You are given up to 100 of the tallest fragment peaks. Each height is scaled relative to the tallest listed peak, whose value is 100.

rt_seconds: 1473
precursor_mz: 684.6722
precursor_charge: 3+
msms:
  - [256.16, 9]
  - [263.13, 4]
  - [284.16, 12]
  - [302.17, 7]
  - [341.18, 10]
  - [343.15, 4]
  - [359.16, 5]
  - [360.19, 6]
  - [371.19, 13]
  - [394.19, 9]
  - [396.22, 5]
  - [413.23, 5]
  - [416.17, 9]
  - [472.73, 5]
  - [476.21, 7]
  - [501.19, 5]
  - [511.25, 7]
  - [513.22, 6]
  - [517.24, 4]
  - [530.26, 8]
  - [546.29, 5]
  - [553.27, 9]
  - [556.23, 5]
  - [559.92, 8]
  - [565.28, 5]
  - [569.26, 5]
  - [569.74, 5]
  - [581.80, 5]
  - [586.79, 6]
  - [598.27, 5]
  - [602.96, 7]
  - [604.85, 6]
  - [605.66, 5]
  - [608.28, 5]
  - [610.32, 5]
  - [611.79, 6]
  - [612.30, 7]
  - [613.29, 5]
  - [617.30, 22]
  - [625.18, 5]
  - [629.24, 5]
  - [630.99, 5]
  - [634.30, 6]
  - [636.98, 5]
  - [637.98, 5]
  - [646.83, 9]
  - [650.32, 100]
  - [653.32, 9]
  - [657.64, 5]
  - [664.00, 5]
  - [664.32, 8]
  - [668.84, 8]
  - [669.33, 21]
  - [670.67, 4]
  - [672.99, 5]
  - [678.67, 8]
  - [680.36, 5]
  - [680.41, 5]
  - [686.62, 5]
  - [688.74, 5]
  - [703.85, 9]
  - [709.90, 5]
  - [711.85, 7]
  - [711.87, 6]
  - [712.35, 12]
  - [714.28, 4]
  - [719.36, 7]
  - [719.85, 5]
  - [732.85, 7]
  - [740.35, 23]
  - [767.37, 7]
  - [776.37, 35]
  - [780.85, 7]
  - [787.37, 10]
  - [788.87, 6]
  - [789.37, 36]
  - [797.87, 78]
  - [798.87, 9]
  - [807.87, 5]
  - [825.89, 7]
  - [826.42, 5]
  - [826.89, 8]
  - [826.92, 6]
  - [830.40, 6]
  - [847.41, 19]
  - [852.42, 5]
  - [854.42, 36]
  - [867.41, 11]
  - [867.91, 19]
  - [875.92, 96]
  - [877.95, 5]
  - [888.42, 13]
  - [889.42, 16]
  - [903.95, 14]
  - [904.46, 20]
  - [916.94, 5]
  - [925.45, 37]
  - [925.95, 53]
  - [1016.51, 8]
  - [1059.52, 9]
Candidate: TTVGVDGSLYK[Carbamyl]THPQYSR
Confidence: 0.90
PTMs: carbamylation on K11
Molecular formula: C89H138N26O30
Calculated mass: 2051.0072 Da
Bond coverage: 12 of 17
Stretches of unproven order: S8-L9, Q15-R18
Interpreted peaks: 553.27 [y4], 650.32 [y5], 787.37 [y6], 394.19 [y6(2+)], 888.42 [y7], 1059.52 [y8], 530.26 [y8(2+)], 611.79 [y9(2+)], 711.85 [y11(2+)], 740.35 [y12(2+)], 797.87 [y13(2+)], 847.41 [y14(2+)], 875.92 [y15(2+)], 925.45 [y16(2+)], 617.30 [y16(3+)], 302.17 [b3], 788.87 [y13-H2O(2+)], 789.37 [y13-NH3(2+)], 867.41 [y15-NH3(2+)], 916.94 [y16-NH3(2+)], 284.16 [b3-H2O], 341.18 [b4-H2O], 678.67 [prec-H2O(3+)], 256.16 [int. VGV], 371.19 [int. VGVD], 476.21 [int. PQYS], 867.91 [y15-NH3(2+) isotope], 925.95 [y16(2+) isotope]

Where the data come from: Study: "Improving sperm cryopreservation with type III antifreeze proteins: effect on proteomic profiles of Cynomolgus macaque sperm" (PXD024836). Conditions of this sample: organism: Macaca fascicularis; material: sperm. Digestion of the proteins employed trypsin. The peptides were measured on timsTOF Pro.